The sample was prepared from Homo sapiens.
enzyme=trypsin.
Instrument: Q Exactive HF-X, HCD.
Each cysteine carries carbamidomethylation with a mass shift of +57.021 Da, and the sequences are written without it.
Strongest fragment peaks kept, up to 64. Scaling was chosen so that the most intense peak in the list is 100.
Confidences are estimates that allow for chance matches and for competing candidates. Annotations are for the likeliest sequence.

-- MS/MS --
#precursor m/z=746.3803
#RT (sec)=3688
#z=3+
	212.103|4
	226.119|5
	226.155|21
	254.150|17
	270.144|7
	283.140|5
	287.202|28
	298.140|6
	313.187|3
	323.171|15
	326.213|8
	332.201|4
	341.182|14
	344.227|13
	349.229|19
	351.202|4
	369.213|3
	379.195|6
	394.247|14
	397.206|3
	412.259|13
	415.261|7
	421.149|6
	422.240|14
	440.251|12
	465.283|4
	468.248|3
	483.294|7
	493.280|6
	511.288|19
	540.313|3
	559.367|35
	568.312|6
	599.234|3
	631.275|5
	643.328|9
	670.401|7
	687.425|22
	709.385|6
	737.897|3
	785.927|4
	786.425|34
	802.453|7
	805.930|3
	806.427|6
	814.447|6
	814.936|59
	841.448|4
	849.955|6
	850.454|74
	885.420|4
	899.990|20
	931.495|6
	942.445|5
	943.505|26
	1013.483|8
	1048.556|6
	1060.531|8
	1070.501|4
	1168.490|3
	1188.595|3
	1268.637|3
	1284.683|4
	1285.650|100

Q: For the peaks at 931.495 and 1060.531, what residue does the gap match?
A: That is a gap of 129.036, so it matches glutamate (E) (residue mass 129.043).

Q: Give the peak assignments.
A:
- y11, 1285.650
- y16++, 850.454
- y15++, 814.936
- y5, 559.367
- y14++, 786.425
- internal PGK[+4.0251], 287.202
- y18++, 943.505
- y6, 687.425
- y17++, 899.990
- b6-H3PO4, 511.288
- y3, 349.229
- b3-H3PO4, 254.150
- b4-H3PO4, 341.182
- b5-H3PO4, 440.251
- y11++, 643.328
- y9, 1060.531
- internal GK[+4.0251]PQ, 415.261
- y7, 802.453
- y6-NH3, 670.401
- b7-H3PO4, 568.312
- y12++, 709.385
- y8, 931.495
- y15-NH3++, 806.427
- b4-H2O, 421.149
- internal AGPG, 283.140
- internal PQ, 226.119
- y16-H2O++, 841.448
- y3-NH3, 332.201
- internal GPG, 212.103
- y10, 1188.595
- y15-H2O++, 805.930
- internal PQEED, 599.234
- b12-H3PO4++, 540.313
- y13++, 737.897

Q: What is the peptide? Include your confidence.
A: AS[+79.9663]LSVAGPGK[+4.0251]PQEEDQPLPAR[+6.0201]
Confidence: 0.98

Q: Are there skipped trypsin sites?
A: No, none.